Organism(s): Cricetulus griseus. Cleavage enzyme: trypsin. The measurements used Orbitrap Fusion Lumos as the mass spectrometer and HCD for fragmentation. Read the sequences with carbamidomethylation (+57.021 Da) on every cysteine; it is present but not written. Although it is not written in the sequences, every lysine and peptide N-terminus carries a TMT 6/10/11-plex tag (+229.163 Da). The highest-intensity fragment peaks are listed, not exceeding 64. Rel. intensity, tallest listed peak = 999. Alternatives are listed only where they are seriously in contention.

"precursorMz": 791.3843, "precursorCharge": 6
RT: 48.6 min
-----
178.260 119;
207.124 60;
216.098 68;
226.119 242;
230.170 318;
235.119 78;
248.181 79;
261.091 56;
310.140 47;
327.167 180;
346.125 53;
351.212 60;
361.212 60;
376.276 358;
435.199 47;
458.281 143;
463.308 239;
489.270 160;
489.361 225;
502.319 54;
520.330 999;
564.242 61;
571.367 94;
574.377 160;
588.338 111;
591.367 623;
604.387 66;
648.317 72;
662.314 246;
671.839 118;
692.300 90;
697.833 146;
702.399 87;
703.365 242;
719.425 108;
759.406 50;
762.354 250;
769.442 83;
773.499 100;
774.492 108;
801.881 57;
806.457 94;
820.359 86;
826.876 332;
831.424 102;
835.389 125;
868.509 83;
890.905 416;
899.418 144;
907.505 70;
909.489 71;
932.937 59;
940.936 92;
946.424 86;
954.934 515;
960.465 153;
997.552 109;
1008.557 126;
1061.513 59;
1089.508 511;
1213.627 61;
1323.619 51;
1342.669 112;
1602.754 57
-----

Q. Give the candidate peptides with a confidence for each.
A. {"MQVDQEEPHAEEQQPQTPAENKVESEEMETSQAGSK": "99%"}

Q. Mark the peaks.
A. internal-PH-CO = 207.124 | internal-SQ = 216.098 | internal-QP = 226.119 | cleaved tag = 230.170 | internal-PH = 235.119 | internal-EM = 261.091 | internal-PQT = 327.167 | internal-ESE = 346.125 | y5-H2O++ = 351.212 | b1+ = 361.212 | y1+ = 376.276 | internal-EPHA = 435.199 | y2+ = 463.308 | b2+ = 489.270 | y3-H2O+ = 502.319 | y3+ = 520.330 | internal-PHAEE = 564.242 | b3+ = 588.338 | y4+ = 591.367 | b9++ = 662.314 | internal-PHAEEQ = 692.300 | b10++ = 697.833 | y5-NH3+ = 702.399 | b4+ = 703.365 | y5+ = 719.425 | b11++ = 762.354 | internal-PAENK = 769.442 | y6+ = 806.457 | b12++ = 826.876 | b5+ = 831.424 | internal-PAENKV = 868.509 | b13++ = 890.905 | y7+ = 907.505 | b14-NH3++ = 946.424 | b14++ = 954.934 | b6+ = 960.465 | a7+ = 1061.513 | b7+ = 1089.508 | b9+ = 1323.619